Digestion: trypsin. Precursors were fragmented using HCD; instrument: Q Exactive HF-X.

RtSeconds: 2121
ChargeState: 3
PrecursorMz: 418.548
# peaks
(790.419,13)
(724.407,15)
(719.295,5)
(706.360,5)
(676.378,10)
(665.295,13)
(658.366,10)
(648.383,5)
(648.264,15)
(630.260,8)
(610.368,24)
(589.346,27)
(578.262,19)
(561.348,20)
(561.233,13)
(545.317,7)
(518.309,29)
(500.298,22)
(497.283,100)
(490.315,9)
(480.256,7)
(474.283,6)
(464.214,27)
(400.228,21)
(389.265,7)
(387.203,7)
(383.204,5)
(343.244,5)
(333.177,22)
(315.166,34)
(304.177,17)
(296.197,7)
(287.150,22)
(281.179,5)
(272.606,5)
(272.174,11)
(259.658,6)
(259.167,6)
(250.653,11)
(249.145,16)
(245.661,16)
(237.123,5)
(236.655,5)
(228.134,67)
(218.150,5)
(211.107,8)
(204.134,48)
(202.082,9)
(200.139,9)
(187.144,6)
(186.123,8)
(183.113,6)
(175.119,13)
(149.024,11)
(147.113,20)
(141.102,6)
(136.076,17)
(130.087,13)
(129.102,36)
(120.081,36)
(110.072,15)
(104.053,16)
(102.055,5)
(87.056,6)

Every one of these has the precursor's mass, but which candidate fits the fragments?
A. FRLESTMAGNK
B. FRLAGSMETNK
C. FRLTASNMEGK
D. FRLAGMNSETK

C, i.e. FRLTASNMEGK.

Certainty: 99%
Peaks accounted for:
ion	m/z
immonium N	87.056
immonium E	102.055
immonium M	104.053
immonium F	120.081
y(1)-H2O	129.102
y(1)-NH3	130.087
y(1)	147.113
y(2)-H2O	186.123
int(SN)	202.082
y(2)	204.134
b(4)-H2O++	250.653
b(4)++	259.658
b(2)-NH3	287.150
b(2)	304.177
y(3)-H2O	315.166
y(3)	333.177
b(7)-NH3++	387.203
a(3)	389.265
y(4)	464.214
a(4)	490.315
b(4)-H2O	500.298
b(4)	518.309
y(5)-NH3	561.233
a(5)	561.348
y(5)	578.262
b(5)	589.346
y(6)-NH3	648.264
a(6)	648.383
b(6)-H2O	658.366
y(6)	665.295
b(6)	676.378
b(7)	790.419
Probable second peptide in the scan: INIPPQR (2+), giving y(1) 175.119, b(2) 228.134, y(3) 400.228, y(4) 497.283, y(5) 610.368, y(6) 724.407